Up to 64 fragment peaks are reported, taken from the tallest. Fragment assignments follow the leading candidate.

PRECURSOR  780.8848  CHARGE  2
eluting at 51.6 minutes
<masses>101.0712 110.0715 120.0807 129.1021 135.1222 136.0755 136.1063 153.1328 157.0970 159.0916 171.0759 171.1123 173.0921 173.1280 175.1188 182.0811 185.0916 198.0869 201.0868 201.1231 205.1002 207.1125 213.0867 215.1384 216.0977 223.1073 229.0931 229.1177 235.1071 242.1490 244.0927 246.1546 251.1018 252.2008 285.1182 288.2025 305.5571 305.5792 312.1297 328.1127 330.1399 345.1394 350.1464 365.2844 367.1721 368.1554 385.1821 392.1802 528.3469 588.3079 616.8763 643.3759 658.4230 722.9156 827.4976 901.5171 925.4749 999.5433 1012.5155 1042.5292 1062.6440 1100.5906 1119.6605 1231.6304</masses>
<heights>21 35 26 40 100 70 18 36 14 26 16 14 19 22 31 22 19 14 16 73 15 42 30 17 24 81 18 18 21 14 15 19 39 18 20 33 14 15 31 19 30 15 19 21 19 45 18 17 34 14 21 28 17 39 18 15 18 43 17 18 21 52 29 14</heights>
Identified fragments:
m/z 153.13: y1
m/z 252.20: y2
m/z 365.28: y3
m/z 528.35: y4
m/z 643.38: y5
m/z 827.50: y7
m/z 999.54: y9
m/z 1100.59: y10
m/z 1231.63: y11
m/z 229.09: b3
m/z 330.14: b4
m/z 135.12: y1-H2O
m/z 136.11: y1-NH3
m/z 312.13: b4-H2O
m/z 244.09: int GDA
m/z 345.14: int TGDA
m/z 392.18: int IDY
m/z 136.08: immonium Y
Best hit: GGNTMTGDAIDYLVK(+6.02)
Match confidence: 99%
Next best: n/a
Modified residues: a heavy SILAC label on K15; Elemental formula: C60[13C]6H107N17O24S; Monoisotopic mass: 1559.7597 Da; Error: -3.0 ppm; Backbone bonds with an ion: 10 of 14; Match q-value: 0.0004; Source protein: Collagen alpha-1(XII) chain (Col12a1, Q60847)

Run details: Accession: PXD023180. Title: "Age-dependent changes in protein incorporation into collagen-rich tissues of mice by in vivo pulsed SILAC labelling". Material from Mus musculus was analysed. Experimental condition: treatment: pulsed SILAC heavy lysine diet. Cleaved with trypsin. The experiment used HCD for fragmentation.